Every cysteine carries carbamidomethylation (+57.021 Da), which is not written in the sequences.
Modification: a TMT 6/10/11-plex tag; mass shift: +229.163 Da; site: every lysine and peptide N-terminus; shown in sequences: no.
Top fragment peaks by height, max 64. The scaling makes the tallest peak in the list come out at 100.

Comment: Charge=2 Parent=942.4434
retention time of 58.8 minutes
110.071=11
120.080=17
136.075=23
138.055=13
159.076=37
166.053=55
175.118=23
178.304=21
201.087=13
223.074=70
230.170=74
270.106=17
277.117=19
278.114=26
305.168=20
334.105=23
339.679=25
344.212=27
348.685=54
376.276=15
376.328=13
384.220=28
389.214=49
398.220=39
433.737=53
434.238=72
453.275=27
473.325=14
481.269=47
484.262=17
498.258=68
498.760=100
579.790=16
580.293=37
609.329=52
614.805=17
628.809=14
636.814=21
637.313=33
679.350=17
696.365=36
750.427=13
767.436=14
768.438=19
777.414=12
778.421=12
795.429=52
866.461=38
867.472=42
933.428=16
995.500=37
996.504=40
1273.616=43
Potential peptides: {"NHQSVAEYNIFEGM[Oxidation]": 0.99}
Modifications: oxidation on M14
Formula: C79[13C]4H123N20[15N]O27S
Monoisotopic mass: 1882.8723 Da
Error: -0.0 ppm
Source protein: Dihydropyrimidinase-related protein 3 (Dpysl3, Q62188)
Residues: 424-437
Species: Mus musculus
Precursor neutral mass: 1882.872 Da
Termini: one end was not made by the enzyme
Order not fixed by the main ion series: I10-E12
Fragment annotation:
- 110.071: Imm-H
- 120.080: Imm-F
- 136.075: Imm-Y
- 159.076: y2-CH4SO
- 166.053: y1
- 223.074: y2
- 230.170: intact tag
- 334.105: y3-H2O
- 344.212: b1
- 453.275: a2
- 481.269: b2
- 498.258: b7²⁺
- 579.790: b8²⁺
- 609.329: b3
- 636.814: b9²⁺
- 637.313: b9²⁺ 13C
- 696.365: b4
- 767.436: a5
- 777.414: b5-H2O
- 795.429: b5
- 866.461: b6
- 933.428: parent-H2O²⁺
- 995.500: b7
- 996.504: b7 13C

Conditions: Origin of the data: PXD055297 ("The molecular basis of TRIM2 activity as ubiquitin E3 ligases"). The study covers Homo sapiens and Mus musculus. Sample conditions: method: TMT isobaric labelling, high pH reversed-phase fractionation, nanoLC-MS/MS DDA; fraction: fraction 10. The enzyme used for digestion was trypsin. MS/MS fragmentation: HCD.